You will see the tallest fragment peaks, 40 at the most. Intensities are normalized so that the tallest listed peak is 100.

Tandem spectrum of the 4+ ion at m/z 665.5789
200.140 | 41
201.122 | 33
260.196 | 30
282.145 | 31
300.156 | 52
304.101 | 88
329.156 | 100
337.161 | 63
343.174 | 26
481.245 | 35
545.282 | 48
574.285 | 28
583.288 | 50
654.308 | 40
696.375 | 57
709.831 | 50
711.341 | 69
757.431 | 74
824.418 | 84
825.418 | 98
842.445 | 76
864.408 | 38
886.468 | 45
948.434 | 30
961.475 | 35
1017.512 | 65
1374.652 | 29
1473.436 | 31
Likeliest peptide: NRPGSALEK[+42.0106]EVESMGAHLNAYSTR
Assignment confidence: highly likely
Elemental formula: C111H179N35O39S | Share of listed intensity explained: 39% | Bond coverage: 8 of 23 | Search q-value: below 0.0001 | Source protein: Cytochrome b-c1 complex subunit 1, mitochondrial (UQCRC1, P31930) | Location: 103-126 | Species: Homo sapiens | Precursor neutral mass: 2658.286 Da | Order not fixed by the main ion series: N1-A6, K9-E12, S13-M14, G15-A16, N19-R24
Fragment annotation: 481.245 = y8^2; 545.282 = y10^2; 583.288 = b6; 654.308 = y12^2; 696.375 = b7; 709.831 = y13-H2O^2; 711.341 = y6; 824.418 = y7; 825.418 = b8; 961.475 = y8

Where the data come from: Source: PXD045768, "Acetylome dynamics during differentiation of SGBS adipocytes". Organism(s): Homo sapiens. Sample details: strain: SGBS; material: differentiating adipocytes (cells); treatment: adipogenic differentiation; extract: acetyl-lysine immunoaffinity enriched peptides. The proteins were cleaved with trypsin. Instrument: Q Exactive HF.